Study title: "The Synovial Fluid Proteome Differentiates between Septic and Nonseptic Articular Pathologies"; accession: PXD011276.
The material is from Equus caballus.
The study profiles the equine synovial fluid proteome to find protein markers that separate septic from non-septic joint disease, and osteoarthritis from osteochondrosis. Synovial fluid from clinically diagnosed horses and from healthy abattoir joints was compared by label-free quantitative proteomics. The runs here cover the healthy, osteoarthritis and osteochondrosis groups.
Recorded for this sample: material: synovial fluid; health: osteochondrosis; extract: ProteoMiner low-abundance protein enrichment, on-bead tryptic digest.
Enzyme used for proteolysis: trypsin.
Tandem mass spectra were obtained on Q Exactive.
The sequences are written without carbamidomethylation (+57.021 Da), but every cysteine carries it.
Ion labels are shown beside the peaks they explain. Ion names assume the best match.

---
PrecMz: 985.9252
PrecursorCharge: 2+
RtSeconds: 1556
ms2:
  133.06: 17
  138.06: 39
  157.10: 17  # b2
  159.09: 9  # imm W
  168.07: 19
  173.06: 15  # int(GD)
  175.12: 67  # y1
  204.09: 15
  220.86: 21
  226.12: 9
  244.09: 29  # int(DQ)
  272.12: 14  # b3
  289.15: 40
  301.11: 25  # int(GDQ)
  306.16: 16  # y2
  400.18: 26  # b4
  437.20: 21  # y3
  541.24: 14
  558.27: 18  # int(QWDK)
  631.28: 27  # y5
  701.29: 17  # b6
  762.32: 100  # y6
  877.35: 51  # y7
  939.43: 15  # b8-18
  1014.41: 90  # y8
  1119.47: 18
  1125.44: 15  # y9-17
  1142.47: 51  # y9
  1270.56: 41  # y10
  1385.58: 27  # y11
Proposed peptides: {"VGDQWDKQHDMGHMMR": "very strong"}
Chemical formula: C81H123N27O25S3 | Calculated mass: 1969.8346 Da | Protein match: Fibronectin (FN1, Q28377) | Position in protein: 480-495 | Species: Equus caballus